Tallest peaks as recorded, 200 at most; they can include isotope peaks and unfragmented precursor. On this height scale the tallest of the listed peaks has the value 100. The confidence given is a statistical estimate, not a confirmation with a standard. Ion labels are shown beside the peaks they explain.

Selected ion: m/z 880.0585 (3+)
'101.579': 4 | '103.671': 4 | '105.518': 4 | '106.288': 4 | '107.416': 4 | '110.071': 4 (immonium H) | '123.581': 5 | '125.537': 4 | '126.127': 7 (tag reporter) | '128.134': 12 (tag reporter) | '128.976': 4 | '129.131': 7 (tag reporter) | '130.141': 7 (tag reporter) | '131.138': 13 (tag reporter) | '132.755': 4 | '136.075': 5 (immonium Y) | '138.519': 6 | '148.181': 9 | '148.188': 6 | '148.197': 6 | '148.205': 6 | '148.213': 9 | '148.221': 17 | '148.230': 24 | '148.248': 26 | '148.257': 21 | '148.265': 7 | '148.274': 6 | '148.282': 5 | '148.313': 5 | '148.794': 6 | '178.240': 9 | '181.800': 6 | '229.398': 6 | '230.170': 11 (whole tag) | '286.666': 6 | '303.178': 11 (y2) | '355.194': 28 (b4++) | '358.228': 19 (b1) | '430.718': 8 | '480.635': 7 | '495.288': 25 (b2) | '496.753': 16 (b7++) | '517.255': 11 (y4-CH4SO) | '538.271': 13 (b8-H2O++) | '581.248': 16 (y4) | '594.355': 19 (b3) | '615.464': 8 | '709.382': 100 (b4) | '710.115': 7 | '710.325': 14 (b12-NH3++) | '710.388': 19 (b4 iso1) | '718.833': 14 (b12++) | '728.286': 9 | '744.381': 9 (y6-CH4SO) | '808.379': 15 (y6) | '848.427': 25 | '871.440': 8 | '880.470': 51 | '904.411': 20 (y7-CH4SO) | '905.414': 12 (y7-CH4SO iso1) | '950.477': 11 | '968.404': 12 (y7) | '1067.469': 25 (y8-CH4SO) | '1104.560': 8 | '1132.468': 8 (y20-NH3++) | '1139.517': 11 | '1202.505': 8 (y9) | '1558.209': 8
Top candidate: [+229.1629]-QHVDPEGTGGNDAYC[+57.0215]NLMM[+15.9949]QR
Est. probability: 55%
Competing matches: [+229.1629]-QHVDPEGTGGNDAYC[+57.0215]NLM[+15.9949]MQR - 40%
From protein: Ribonuclease 4 (RNASE4, A0ABI7XWQ2); Protein positions: 37-57; Protein's organism: Felis catus; Observed mass: 2637.154 Da

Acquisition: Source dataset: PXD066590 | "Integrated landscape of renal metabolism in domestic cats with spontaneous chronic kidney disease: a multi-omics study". Species of origin: Felis catus. Sample conditions: material: kidney cortex. Digest: trypsin. Data were collected on Orbitrap Fusion Lumos.